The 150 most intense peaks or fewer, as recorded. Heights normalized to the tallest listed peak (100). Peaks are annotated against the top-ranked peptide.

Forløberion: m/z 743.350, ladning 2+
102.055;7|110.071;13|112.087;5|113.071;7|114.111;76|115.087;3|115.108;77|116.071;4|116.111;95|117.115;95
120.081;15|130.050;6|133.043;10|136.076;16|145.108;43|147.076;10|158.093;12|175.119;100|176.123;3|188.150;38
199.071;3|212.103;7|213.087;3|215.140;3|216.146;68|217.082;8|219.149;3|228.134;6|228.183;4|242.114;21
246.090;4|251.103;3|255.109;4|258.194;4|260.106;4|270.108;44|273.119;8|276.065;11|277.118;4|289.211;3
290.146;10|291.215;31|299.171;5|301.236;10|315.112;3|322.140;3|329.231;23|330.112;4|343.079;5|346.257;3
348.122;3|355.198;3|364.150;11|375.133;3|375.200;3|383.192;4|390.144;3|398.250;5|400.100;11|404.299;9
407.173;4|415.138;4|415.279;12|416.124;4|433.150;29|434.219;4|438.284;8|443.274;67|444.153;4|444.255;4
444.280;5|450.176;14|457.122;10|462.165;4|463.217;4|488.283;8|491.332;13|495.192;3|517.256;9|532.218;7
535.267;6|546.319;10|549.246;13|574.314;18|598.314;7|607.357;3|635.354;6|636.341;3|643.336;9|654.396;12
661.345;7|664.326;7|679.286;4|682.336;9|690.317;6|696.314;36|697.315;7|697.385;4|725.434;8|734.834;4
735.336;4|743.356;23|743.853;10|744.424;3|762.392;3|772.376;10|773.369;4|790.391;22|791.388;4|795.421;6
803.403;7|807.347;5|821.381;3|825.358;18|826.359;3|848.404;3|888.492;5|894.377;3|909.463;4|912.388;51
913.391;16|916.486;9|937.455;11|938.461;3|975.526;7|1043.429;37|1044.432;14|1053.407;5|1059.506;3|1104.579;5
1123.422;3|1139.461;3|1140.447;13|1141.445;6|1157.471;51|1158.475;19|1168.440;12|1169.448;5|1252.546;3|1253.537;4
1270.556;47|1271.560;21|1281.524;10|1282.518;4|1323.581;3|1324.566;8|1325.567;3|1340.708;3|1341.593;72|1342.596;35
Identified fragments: imm(E) = 102.055, imm(R-NH3) = 112.087, reporter ion = 114.111, reporter ion = 115.108, reporter ion = 116.111, reporter ion = 117.115, imm(F) = 120.081, imm(C(cam)) = 133.043, whole tag = 145.108, y_1-NH3+ = 158.093, y_1+ = 175.119, y_1+ isotope = 176.123, a_1+ = 188.150, internal-SE-H2O = 199.071, b_1+ = 216.146, internal-SE = 217.082, internal-LN = 228.134, internal-NM = 246.090, internal-VC[Carbamidomethyl] = 260.106, y_2-NH3+ = 273.119, internal-C[Carbamidomethyl]D = 276.065, internal-EF = 277.118, y_2+ = 290.146, a_2+ = 301.236, b_2+ = 329.231, internal-MSE-H2O = 330.112, internal-MSE = 348.122, internal-SEF = 364.150, internal-VC[Carbamidomethyl]D = 375.133, internal-FVC[Carbamidomethyl] = 407.173, a_3+ = 415.279, y_3-NH3+ = 433.150, b_3+ = 443.274, b_3+ isotope = 444.280, y_3+ = 450.176, internal-NMSE = 462.165, internal-SEFV = 463.217, internal-MSEF = 495.192, y_4-NH3+ = 532.218, a_4+ = 546.319, y_4+ = 549.246, b_4+ = 574.314, b_5-H2O+ = 643.336, b_5+ = 661.345, y_5-NH3+ = 679.286, y_5+ = 696.314, y_5+ isotope = 697.315, parent-NH3++ = 734.834, parent-NH3++ isotope = 735.336, parent++ = 743.356, parent++ isotope = 743.853, a_6+ = 762.392, b_6-H2O+ = 772.376, b_6-NH3+ = 773.369, b_6+ = 790.391, b_6+ isotope = 791.388, y_6-H2O+ = 807.347, y_6+ = 825.358, y_6+ isotope = 826.359, y_7-H2O+ = 894.377, a_7+ = 909.463, y_7+ = 912.388, y_7+ isotope = 913.391, b_7+ = 937.455, b_7+ isotope = 938.461, y_8+ = 1043.429, y_8+ isotope = 1044.432, y_9-H2O+ = 1139.461, y_9-NH3+ = 1140.447, y_9-NH3+ isotope = 1141.445, y_9+ = 1157.471, y_9+ isotope = 1158.475, y_10-H2O+ = 1252.546, y_10-NH3+ = 1253.537, y_10+ = 1270.556, y_10+ isotope = 1271.560
Matches:
- [iTRAQ4plex]-ALNMSEFVC[Carbamidomethyl]DR (secure)
Chemical formula: C59[13C]3H100N17[15N]O20S2; Explained intensity: 71%; Protein's organism: Mus musculus; Measured neutral mass: 1484.685 Da

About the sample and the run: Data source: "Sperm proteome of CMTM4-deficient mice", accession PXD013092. The material is from Mus musculus. Experimental condition: material: sperm; itraq mix: Cmtm4 knockout and wild type. Protease used: trypsin. MS/MS acquired on Q Exactive.